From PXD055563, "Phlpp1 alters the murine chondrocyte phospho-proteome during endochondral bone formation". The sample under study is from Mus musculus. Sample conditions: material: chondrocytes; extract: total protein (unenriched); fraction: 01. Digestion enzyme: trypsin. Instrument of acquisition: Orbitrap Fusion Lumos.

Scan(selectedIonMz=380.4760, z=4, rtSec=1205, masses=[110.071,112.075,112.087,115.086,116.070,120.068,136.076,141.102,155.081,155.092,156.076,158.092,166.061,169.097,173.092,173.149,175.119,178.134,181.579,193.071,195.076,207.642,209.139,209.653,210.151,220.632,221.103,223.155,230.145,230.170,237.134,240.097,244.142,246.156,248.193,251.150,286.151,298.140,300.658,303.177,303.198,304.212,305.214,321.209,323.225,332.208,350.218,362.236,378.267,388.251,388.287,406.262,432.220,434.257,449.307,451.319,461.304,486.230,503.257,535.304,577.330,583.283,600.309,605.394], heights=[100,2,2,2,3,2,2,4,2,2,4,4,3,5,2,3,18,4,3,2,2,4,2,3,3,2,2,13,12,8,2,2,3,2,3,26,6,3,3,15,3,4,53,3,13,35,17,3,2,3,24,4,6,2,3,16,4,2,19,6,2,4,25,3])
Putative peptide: HLVHK(+304.21)PAEQR
Reliability: 99%
Mods: a TMTpro tag on K5
Elemental formula: C61[13C]7H112N20[15N]2O17
Monoisotopic mass: 1517.8751 Da
Error: -0.2 ppm
Intensity explained: 69%
Bond coverage: 8 of 9
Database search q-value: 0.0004
Species: Mus musculus
Fragment matches: 110.071 Imm-H, 112.087 Imm-R-NH3, 141.102 int. PA-CO, 158.092 y1-NH3, 169.097 int. PA, 175.119 y1, 209.139 int. VH-CO, 223.155 a2, 237.134 int. VH, 244.142 b4++, 251.150 b2, 286.151 y2-NH3, 298.140 int. PAE, 300.658 y5++, 303.177 y2, 305.214 whole tag, 332.208 b3-H2O, 350.218 b3, 432.220 y3, 486.230 y4-NH3, 503.257 y4, 583.283 y5-NH3, 600.309 y5